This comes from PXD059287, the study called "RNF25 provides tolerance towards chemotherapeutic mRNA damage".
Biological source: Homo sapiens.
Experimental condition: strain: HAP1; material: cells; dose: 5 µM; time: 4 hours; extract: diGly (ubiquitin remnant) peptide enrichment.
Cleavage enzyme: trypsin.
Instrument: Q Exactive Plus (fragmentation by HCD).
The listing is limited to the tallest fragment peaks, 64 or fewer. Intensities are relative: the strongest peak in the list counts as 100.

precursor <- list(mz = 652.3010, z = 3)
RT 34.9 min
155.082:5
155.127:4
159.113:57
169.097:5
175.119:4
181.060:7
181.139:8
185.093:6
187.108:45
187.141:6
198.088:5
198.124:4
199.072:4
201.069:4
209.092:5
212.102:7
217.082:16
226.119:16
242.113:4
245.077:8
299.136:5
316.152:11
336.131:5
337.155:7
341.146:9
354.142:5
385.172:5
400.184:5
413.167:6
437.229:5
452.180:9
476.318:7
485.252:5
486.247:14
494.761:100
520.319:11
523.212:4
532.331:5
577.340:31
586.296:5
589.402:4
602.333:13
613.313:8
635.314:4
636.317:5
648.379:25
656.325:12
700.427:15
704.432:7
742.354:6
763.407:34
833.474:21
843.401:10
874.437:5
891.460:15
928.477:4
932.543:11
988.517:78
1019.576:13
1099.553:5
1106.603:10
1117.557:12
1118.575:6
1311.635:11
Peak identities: 217.082 (a(2)), 656.325 (y(9)^2), 1311.635 (y(9)), 843.401 (y(6)), 613.313 (y(4)), 245.077 (b(2)), 742.354 (y(5)), 485.252 (y(3)), 175.119 (y(1))
Ranked matches:
  DEPNSTPEK[+114.0429]TEQFYR	90%
PTMs: a diglycine remnant of ubiquitin on K9; Precursor mass error: +5.5 ppm; Share of listed intensity explained: 10%; Bonds covered: 7 of 14; Protein match: Ribosomal L1 domain-containing protein 1 (RSL1D1, O76021); Position in protein: 101-115; Observed mass: 1953.881 Da